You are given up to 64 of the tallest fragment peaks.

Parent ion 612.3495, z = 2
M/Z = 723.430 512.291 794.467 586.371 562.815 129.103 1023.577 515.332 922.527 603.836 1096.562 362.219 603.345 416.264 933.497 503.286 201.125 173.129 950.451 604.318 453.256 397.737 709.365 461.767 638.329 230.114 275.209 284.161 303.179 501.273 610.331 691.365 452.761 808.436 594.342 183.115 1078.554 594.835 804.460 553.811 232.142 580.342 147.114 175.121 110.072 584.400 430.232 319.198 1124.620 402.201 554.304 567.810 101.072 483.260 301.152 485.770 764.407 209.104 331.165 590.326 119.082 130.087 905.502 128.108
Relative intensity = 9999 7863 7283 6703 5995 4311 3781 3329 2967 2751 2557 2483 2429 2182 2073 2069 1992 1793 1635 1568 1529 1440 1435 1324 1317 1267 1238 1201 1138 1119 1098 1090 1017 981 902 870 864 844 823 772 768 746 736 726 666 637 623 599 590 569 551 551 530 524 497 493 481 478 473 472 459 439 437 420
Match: VTTQAHAVLAGR
Confidence: 99%
Elemental formula: C52H90N18O16
Theoretical neutral mass: 1222.6782 Da
Error: +5.1 ppm
Share of listed intensity explained: 78%
Protein match: UDP-N-acetylglucosamine--N-acetylmuramyl-(pentapeptide) pyrophosphoryl-undecaprenol N-acetylglucosamine transferase (murG, A0A4P6HJB8)
Observed mass: 1222.684 Da
Matched peaks: {"y1": 175.12, "y2": 232.14, "y3": 303.18, "y4": 416.26, "y5": 515.33, "y6": 586.37, "y7": 723.43, "y7²⁺": 362.22, "y8": 794.47, "y8²⁺": 397.74, "y9": 922.53, "y9²⁺": 461.77, "y10": 1023.58, "y10²⁺": 512.29, "y11": 1124.62, "y11²⁺": 562.82, "b2": 201.13, "b4": 430.23, "b5": 501.27, "b6": 638.33, "b7": 709.37, "b8": 808.44, "y9-NH3": 905.50, "y9-NH3²⁺": 453.26, "y10-H2O²⁺": 503.29, "y11-H2O²⁺": 553.81, "y11-NH3²⁺": 554.30, "b2-H2O": 183.12, "b3-H2O": 284.16, "b5-H2O": 483.26, "a2": 173.13, "a6": 610.33, "prec-H2O²⁺": 603.35, "prec-NH3²⁺": 603.84, "int AH": 209.10, "int TQ": 230.11, "int TQA": 301.15, "int TTQ": 331.17, "int TTQA": 402.20, "imm. Q": 101.07, "imm. H": 110.07}

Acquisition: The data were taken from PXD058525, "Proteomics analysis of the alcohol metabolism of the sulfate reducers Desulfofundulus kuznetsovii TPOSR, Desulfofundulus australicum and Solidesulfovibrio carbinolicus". Digestion protease: trypsin. The peptide ions were fragmented by HCD; the mass spectrometer was Orbitrap Exploris 480.